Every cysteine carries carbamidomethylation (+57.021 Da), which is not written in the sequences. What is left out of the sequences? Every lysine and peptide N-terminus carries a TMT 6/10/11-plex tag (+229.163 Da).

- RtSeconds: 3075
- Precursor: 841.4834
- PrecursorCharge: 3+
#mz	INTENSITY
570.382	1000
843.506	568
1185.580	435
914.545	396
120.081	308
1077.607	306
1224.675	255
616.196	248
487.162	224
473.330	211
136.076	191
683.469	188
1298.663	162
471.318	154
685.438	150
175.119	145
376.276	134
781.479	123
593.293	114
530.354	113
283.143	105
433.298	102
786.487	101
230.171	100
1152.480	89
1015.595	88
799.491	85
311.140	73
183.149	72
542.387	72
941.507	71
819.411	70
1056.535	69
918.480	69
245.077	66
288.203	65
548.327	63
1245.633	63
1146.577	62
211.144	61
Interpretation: MEDTLVNNVPLPSSLPLPK (confidence 85%)
Calculated monoisotopic mass: 2521.4231 Da | Error: +2.1 ppm | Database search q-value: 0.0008 | Protein match: Proline-rich coiled-coil 2C (Prrc2c, A0ABK0LXS5) | Taxon: Rattus norvegicus | Precursor neutral mass: 2521.428 Da | Order taken from the database: M1-L5, P10-L15, P16-L17
Assignments: {"230.171": "whole tag", "376.276": "y1", "473.330": "y2", "683.469": "y4", "819.411": "b5", "843.506": "y14-H2O++", "918.480": "b6", "1146.577": "b8", "1245.633": "b9"}
Probable co-eluting peptide: IQVPNCDEIFYAGTGNLLLR/3 at m/z 841.45, with y1 175.119, y2 288.203, b3 570.382, y6 685.438, b5 781.479, y7 786.487, y9 914.545, b6 941.507, b7 1056.535, y10 1077.607, b8 1185.580, y11 1224.675, b9 1298.663

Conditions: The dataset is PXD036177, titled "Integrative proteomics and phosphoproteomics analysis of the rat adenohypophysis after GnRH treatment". Taxon: Rattus norvegicus. Recorded for this sample: material: adenohypophysis; multiplexed conditions: negative control and GnRH (gonadorelin) treated. Proteins were cut into peptides with trypsin. Recorded with HCD fragmentation (instrument: Q Exactive HF).